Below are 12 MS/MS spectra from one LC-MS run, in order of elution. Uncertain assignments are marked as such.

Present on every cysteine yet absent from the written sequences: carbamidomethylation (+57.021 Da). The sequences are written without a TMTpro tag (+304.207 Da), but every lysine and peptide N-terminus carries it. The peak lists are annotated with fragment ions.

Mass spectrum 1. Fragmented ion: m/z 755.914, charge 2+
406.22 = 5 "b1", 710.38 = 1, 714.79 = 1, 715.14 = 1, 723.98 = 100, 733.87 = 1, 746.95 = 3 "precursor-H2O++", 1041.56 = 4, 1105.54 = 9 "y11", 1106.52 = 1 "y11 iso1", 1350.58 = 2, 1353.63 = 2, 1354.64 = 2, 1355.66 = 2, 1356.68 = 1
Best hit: TPAM[+15.9949]ASITGSVR
Certainty: tentative

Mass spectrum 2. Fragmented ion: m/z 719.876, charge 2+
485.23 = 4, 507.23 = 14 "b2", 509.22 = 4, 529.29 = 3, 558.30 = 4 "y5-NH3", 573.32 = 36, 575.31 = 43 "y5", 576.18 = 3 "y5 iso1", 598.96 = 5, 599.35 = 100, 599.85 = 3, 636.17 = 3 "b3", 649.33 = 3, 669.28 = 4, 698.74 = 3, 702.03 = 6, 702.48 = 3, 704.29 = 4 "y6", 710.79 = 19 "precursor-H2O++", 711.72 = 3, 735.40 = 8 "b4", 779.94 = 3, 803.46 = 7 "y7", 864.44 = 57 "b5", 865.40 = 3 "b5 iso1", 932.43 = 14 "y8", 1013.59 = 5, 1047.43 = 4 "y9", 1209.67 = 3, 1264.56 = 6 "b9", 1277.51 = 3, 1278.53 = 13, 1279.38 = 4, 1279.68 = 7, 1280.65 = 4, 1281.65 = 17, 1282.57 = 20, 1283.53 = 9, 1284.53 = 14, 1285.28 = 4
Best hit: SDEVEPGFVR
Certainty: confident
Modified residues: only the fixed ones

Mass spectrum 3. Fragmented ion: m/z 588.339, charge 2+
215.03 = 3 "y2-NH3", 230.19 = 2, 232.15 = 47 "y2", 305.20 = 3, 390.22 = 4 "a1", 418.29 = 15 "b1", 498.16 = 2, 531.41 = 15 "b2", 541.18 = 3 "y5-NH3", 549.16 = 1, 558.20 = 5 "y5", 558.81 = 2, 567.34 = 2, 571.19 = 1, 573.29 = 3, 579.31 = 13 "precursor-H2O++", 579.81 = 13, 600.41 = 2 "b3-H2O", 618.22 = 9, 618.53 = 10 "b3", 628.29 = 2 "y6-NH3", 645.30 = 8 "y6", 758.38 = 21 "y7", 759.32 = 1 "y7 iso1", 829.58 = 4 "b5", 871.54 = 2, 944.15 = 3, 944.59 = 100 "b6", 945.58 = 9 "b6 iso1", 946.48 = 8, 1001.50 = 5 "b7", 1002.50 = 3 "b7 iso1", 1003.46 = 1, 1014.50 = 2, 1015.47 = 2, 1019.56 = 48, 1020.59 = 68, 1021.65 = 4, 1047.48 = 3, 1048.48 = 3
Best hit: LLSPNDGR
Certainty: confident
Modified residues: only the fixed ones

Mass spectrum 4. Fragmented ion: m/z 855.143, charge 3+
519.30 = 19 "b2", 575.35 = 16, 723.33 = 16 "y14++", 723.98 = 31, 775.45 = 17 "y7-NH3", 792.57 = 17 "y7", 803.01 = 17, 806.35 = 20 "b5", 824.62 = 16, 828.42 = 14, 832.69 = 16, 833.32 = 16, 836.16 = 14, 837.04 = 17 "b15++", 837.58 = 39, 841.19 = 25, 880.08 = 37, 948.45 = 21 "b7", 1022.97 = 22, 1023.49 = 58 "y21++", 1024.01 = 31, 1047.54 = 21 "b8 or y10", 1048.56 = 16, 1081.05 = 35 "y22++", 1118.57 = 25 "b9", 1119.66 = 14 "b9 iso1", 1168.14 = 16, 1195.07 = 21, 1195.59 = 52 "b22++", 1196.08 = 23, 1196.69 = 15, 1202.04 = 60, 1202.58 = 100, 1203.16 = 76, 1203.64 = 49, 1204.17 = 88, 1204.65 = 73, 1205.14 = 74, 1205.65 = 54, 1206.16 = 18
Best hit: VDSAEAAVAPAETGVVPPRPAVR
Certainty: fairly confident
Modified residues: only the fixed ones

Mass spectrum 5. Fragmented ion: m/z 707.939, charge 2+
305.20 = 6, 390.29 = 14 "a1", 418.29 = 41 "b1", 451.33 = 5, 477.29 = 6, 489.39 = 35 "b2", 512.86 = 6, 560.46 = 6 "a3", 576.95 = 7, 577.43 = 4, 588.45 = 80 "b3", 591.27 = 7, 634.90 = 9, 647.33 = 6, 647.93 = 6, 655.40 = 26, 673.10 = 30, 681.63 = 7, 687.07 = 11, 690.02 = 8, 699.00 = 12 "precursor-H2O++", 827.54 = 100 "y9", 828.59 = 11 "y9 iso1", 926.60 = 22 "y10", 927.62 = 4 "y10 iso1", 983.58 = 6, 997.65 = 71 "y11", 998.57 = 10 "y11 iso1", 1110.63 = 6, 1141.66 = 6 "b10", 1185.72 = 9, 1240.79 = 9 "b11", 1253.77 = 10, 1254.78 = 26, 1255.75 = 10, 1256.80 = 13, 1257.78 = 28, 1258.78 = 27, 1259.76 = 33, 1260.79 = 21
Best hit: IAVPAGASAVVR
Certainty: fairly confident
Modified residues: only the fixed ones

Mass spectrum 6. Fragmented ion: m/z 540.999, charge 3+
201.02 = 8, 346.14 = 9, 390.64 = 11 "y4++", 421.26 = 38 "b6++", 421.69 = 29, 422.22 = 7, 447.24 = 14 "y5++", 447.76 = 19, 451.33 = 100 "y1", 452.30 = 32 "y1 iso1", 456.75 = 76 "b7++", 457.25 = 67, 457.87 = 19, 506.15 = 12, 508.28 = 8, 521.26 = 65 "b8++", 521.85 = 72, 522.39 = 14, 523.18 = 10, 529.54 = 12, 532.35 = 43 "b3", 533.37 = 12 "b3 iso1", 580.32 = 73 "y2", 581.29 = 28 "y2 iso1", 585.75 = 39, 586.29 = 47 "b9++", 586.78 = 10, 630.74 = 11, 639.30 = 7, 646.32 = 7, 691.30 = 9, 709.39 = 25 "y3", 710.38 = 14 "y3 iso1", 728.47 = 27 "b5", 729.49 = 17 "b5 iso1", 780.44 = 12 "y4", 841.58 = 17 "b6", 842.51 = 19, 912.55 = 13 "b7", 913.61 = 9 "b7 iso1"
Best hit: AGVPVLAEEK
Certainty: confident
Modified residues: only the fixed ones

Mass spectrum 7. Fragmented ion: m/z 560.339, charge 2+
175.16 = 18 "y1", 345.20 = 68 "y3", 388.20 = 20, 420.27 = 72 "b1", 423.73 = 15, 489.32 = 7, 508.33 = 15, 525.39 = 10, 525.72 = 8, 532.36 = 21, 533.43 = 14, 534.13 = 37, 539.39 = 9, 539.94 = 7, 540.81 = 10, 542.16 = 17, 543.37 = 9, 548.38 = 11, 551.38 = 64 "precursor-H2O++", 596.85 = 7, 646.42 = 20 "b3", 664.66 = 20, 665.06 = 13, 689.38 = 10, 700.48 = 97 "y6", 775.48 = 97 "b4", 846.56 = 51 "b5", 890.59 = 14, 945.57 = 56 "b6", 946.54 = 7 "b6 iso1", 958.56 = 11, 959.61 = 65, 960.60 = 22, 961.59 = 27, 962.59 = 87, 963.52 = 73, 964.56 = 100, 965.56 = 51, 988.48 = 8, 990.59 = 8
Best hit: DLLEAVR
Certainty: confident
Modified residues: only the fixed ones

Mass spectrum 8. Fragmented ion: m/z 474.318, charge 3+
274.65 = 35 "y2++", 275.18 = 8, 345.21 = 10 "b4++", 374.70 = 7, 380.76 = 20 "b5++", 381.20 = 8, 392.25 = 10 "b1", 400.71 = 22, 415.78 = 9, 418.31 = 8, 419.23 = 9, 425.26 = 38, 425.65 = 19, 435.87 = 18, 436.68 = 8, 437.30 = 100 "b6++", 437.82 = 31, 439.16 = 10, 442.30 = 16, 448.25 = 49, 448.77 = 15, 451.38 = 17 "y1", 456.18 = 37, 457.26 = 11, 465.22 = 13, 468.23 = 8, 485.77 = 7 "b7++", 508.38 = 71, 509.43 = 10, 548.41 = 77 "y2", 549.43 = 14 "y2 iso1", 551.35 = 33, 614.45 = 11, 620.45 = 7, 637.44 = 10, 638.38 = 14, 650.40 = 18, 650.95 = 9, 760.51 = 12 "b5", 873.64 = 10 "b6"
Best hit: SLLAALPK
Certainty: confident
Modified residues: only the fixed ones

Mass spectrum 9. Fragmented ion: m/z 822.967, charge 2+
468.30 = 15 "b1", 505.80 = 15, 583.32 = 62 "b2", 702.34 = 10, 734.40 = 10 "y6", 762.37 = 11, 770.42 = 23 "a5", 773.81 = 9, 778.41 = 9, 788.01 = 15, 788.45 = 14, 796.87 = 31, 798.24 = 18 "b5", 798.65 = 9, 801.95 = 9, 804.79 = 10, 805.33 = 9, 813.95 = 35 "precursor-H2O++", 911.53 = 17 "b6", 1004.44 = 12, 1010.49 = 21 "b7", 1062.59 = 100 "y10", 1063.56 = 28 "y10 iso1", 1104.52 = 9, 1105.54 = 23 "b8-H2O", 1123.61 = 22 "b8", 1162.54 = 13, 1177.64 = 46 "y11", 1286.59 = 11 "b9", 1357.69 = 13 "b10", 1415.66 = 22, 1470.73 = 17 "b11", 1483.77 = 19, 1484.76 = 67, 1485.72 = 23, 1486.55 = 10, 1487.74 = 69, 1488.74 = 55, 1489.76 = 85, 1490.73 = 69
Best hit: YDGSALVLYALR
Certainty: confident
Modified residues: only the fixed ones

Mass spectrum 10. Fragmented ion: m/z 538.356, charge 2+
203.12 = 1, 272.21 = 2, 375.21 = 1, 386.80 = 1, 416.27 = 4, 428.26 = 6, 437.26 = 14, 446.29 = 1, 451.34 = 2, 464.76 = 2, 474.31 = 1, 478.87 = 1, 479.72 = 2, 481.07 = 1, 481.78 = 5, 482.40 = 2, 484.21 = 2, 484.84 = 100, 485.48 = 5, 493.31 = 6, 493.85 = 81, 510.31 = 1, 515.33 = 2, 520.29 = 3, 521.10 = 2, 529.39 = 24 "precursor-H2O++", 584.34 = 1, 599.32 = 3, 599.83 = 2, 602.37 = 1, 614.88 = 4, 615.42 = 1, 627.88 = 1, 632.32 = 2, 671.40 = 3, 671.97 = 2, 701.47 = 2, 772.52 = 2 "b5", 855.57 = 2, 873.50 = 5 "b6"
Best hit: AILVATLA
Certainty: tentative
Other candidates: ALLVATLA (doubtful)
The sequence fits with Ile and with Leu.

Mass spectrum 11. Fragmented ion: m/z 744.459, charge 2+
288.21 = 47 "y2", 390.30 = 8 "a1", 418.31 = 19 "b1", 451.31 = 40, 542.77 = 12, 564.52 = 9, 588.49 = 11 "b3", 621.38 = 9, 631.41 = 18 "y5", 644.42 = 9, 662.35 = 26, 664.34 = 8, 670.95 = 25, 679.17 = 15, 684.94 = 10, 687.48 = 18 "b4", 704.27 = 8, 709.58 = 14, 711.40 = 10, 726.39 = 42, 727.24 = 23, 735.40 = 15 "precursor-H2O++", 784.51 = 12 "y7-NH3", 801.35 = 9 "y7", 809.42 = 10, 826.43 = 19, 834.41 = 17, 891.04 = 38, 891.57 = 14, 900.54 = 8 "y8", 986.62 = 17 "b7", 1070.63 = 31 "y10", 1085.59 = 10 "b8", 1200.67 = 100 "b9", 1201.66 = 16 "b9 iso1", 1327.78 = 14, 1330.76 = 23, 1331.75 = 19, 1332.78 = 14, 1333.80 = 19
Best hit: IGLVVAEVDLR
Certainty: confident
Modified residues: only the fixed ones

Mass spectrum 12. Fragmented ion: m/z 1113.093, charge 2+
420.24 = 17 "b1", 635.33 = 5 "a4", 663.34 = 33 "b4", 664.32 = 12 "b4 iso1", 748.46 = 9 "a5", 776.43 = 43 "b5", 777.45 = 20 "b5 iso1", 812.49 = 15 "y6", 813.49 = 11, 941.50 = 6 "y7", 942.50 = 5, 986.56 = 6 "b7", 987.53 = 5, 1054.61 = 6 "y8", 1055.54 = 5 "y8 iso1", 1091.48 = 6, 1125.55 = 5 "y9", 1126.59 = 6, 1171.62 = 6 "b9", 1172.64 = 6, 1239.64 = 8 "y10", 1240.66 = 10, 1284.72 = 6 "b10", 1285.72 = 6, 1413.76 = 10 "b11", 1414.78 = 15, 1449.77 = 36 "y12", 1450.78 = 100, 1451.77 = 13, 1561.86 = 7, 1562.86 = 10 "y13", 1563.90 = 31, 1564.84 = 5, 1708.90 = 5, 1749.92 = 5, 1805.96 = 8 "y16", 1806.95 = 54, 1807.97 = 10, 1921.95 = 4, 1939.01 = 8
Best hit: DGGELPLNALEFFTELR
Certainty: confident
Modified residues: only the fixed ones

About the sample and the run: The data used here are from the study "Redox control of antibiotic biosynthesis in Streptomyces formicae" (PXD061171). The material is from Streptomyces formicae. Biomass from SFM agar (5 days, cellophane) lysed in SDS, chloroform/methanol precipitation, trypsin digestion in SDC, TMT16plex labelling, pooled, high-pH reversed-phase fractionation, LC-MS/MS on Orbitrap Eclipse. Experimental condition: material: whole-cell biomass; medium: SFM agar; time: 5 days growth. Protein cleavage by trypsin. How were the spectra acquired? On Orbitrap Eclipse, using CID. Low-resolution MS/MS; allow 0.5 m/z on fragment masses.